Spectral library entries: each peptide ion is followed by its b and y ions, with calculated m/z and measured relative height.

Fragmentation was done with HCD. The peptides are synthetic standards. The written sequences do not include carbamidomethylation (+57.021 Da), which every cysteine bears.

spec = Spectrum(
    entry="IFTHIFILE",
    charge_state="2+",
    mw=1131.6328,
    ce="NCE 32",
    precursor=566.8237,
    peaks={
    148.060: (70, "y1"),
    261.145: (50, "y2"),
    306.679: (1, "b5^2"),
    380.213: (6, "b6^2"),
    499.266: (36, "b4"),
    612.350: (55, "b5"),
    759.419: (100, "b6"),
    771.440: (2, "y6"),
    872.503: (69, "b7"),
    985.587: (7, "b8"),
    1019.556: (2, "y8")
}
)

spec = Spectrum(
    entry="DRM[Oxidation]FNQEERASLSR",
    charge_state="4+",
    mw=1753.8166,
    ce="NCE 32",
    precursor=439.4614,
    peaks={
    175.119: (29, "y1"),
    210.089: (10, "b3^2"),
    262.151: (25, "y2"),
    272.135: (33, "b2"),
    340.645: (8, "b5^2"),
    345.206: (27, "y6^2"),
    375.235: (14, "y3"),
    404.674: (2, "b6^2"),
    409.728: (100, "y7^2"),
    419.171: (51, "b3"),
    462.267: (15, "y4"),
    474.249: (84, "y8^2"),
    533.304: (15, "y5"),
    538.278: (69, "y9^2"),
    566.239: (32, "b4"),
    595.300: (14, "y10^2"),
    668.834: (2, "y11^2"),
    680.282: (10, "b5"),
    808.341: (2, "b6")
}
)

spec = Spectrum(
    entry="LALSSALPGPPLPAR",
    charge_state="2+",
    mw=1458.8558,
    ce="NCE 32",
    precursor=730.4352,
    peaks={
    185.128: (8, "b2"),
    298.213: (3, "b3"),
    343.209: (4, "y3"),
    385.245: (2, "b4"),
    402.740: (3, "y8^2"),
    459.282: (1, "y9^2"),
    472.277: (2, "b5"),
    543.314: (10, "b6"),
    638.375: (1, "y13^2"),
    650.398: (5, "y6"),
    656.398: (2, "b7"),
    707.420: (4, "y7"),
    804.473: (100, "y8"),
    917.557: (14, "y9"),
    988.594: (7, "y10"),
    1075.626: (8, "y11"),
    1162.658: (13, "y12"),
    1275.742: (2, "y13")
}
)

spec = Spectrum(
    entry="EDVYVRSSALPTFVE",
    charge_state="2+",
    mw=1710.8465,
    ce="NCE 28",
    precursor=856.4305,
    peaks={
    148.060: (8, "y1"),
    245.077: (7, "b2"),
    247.129: (14, "y2"),
    344.145: (6, "b3"),
    394.197: (6, "y3"),
    495.245: (3, "y4"),
    504.243: (2, "b9^2"),
    507.209: (3, "b4"),
    560.785: (6, "b10^2"),
    592.298: (53, "y5"),
    606.277: (1, "b5"),
    609.312: (4, "b11^2"),
    659.836: (7, "b12^2"),
    705.382: (5, "y6"),
    733.370: (5, "b13^2"),
    762.378: (3, "b6"),
    782.904: (3, "b14^2"),
    849.410: (1, "b7"),
    936.442: (2, "b8"),
    1007.479: (14, "b9"),
    1106.584: (4, "y10"),
    1120.563: (100, "b10"),
    1205.652: (3, "y11"),
    1318.664: (14, "b12"),
    1368.716: (3, "y12"),
    1465.732: (13, "b13")
}
)

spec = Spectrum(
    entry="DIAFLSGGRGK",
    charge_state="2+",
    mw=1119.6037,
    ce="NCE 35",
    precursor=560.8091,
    peaks={
    147.113: (9, "y1"),
    204.134: (3, "y2"),
    229.118: (58, "b2"),
    300.155: (70, "b3"),
    337.701: (6, "y7^2"),
    411.235: (10, "y8^2"),
    417.257: (2, "y4"),
    446.754: (12, "y9^2"),
    447.224: (14, "b4"),
    474.278: (31, "y5"),
    503.296: (2, "y10^2"),
    561.310: (100, "y6"),
    674.394: (60, "y7"),
    821.463: (34, "y8"),
    892.500: (35, "y9")
}
)

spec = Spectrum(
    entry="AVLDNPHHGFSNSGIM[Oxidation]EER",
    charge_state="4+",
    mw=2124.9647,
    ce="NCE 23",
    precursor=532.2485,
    peaks={
    171.113: (22, "b2"),
    175.119: (4, "y1"),
    290.623: (21, "y4^2"),
    304.162: (6, "y2"),
    347.165: (11, "y5^2"),
    375.676: (4, "y6^2"),
    419.192: (8, "y7^2"),
    433.204: (24, "y3"),
    459.550: (3, "b13^3"),
    513.267: (1, "b5"),
    516.251: (18, "b15^3"),
    576.590: (4, "y15^3"),
    580.240: (100, "y4"),
    614.932: (10, "y16^3"),
    645.305: (11, "b12^2"),
    652.627: (63, "y17^3"),
    685.650: (5, "y18^3"),
    688.821: (8, "b13^2"),
    693.324: (10, "y5"),
    717.331: (89, "b14^2"),
    750.345: (10, "y6"),
    773.873: (19, "b15^2"),
    807.360: (4, "y14^2"),
    837.377: (1, "y7"),
    864.381: (3, "y15^2"),
    921.895: (3, "y16^2")
}
)

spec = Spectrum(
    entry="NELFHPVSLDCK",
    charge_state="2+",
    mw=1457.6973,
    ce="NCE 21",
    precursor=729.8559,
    peaks={
    147.113: (14, "y1"),
    244.093: (33, "b2"),
    307.143: (76, "y2"),
    357.177: (49, "b3"),
    422.170: (7, "y3"),
    478.237: (8, "y8^2"),
    504.245: (22, "b4"),
    535.254: (4, "y4"),
    551.771: (7, "y9^2"),
    608.313: (43, "y10^2"),
    622.286: (10, "y5"),
    641.304: (72, "b5"),
    672.834: (10, "y11^2"),
    721.355: (100, "y6"),
    738.357: (2, "b6"),
    818.408: (82, "y7"),
    837.425: (9, "b7"),
    924.457: (3, "b8"),
    955.467: (41, "y8"),
    1037.542: (4, "b9"),
    1102.535: (23, "y9"),
    1152.568: (64, "b10"),
    1215.619: (12, "y10"),
    1312.599: (6, "b11")
}
)

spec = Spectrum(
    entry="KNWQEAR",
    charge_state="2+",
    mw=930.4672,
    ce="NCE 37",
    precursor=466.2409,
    peaks={
    175.119: (36, "y1"),
    243.145: (7, "b2"),
    246.156: (43, "y2"),
    375.199: (15, "y3"),
    503.257: (29, "y4"),
    689.337: (67, "y5"),
    803.379: (100, "y6")
}
)